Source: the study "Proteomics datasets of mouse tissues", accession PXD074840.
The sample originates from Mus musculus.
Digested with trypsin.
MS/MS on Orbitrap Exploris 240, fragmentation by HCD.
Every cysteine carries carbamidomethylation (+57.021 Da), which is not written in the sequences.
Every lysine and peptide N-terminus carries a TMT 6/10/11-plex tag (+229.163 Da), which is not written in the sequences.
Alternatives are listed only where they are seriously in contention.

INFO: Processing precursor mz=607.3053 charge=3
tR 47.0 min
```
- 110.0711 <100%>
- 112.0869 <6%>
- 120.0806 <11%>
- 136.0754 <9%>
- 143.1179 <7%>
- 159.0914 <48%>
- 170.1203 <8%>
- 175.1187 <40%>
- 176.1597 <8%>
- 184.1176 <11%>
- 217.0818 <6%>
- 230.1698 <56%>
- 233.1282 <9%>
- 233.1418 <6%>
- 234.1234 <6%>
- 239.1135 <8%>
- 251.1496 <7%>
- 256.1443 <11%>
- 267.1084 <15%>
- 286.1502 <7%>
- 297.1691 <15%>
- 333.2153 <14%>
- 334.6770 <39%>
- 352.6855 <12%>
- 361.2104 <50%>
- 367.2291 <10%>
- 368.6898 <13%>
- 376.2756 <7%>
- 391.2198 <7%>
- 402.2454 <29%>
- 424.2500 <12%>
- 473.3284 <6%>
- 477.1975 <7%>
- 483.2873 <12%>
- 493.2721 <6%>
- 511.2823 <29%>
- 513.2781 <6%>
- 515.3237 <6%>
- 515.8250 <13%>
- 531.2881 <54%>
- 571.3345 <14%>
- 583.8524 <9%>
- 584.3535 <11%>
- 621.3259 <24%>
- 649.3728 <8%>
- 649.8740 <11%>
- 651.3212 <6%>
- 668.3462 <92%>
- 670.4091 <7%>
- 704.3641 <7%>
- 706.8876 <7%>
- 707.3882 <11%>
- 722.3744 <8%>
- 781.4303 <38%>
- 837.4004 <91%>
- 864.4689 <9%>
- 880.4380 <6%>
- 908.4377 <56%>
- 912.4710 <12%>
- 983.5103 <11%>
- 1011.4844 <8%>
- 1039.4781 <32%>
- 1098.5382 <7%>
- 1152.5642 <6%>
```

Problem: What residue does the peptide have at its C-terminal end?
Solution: Arginine, i.e. R.

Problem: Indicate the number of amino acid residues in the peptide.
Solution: 13 residues in total.

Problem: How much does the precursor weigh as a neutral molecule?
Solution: In daltons, 1818.894, from (m/z − 1.00728) × 3.

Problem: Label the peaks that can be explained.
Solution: 175.12 is y1 +R, 402.25 is y3 +VQ, 531.29 is y4 +E, 668.35 is y5 +H, 334.68 is y5²⁺, 781.43 is y6 +I, 391.22 is y6²⁺, 912.47 is y7 +M, 983.51 is y8 +A, 1098.54 is y9 +D, 361.21 is b1 +M, 621.33 is b3 +PY, 722.37 is b4 +T, 837.40 is b5 +D, 908.44 is b6 +A, 1039.48 is b7 +M, 1152.56 is b8 +I, 286.15 is y2-NH3, 513.28 is y4-H2O, 651.32 is y5-NH3, 704.36 is b4-H2O, 333.22 is a1, 880.44 is a6, 1011.48 is a7, 217.08 is int(TD), 239.11 is int(HE-CO), 251.15 is int(IH), 267.11 is int(HE), 477.20 is int(PYTD), 110.07 is immonium H, 112.09 is immonium R-NH3, 136.08 is immonium Y, 230.17 is tag ion

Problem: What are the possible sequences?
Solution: MPYTDAMIHEVQR (0.99)

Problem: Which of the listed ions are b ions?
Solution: b1, b3, b4, b5, b6, b7 and b8.